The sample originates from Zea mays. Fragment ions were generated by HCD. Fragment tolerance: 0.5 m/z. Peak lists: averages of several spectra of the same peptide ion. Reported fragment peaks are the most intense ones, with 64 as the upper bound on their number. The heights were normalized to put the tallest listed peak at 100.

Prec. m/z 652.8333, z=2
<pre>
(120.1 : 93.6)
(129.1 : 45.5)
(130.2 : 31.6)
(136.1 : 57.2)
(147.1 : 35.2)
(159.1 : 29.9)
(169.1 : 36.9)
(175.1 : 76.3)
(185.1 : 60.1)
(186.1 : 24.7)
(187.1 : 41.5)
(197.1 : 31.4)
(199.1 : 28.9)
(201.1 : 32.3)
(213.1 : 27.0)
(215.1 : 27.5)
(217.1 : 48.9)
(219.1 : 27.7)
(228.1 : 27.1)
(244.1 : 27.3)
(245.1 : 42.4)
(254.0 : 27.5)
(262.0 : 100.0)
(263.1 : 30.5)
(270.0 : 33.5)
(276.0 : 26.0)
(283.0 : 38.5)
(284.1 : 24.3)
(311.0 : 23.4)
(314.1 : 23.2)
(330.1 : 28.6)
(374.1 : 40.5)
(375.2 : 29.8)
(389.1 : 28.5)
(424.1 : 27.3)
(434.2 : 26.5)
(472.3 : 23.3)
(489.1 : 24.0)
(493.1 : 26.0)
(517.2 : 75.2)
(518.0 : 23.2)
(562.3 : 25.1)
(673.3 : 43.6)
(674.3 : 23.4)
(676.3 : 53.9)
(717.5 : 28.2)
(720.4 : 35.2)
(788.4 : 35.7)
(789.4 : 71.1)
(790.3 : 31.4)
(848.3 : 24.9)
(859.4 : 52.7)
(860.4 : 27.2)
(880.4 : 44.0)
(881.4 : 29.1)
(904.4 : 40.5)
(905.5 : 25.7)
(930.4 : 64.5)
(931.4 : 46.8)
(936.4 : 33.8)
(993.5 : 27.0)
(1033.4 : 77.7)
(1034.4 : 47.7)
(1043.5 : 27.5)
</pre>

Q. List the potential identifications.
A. FNIAADLADQAR
Reliability: 99%
Also possible: none found

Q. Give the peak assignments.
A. y1 175.1, y3 374.1, y4 489.1, y6 673.3, y7 788.4, y8 859.4, y9 930.4, y10 1043.5, b2 262.0, b3 375.2, b5 517.2, y2-H2O 228.1, b2-H2O 244.1, y6 13C 674.3, y8 13C 860.4

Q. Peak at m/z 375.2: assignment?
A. m/z 375.2, ion b3, the first 3 residues (FNI), charge 1+.

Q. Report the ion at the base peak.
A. m/z: 262.0 | Ion: b2 | Description: the first 2 residues (FN), charge 1+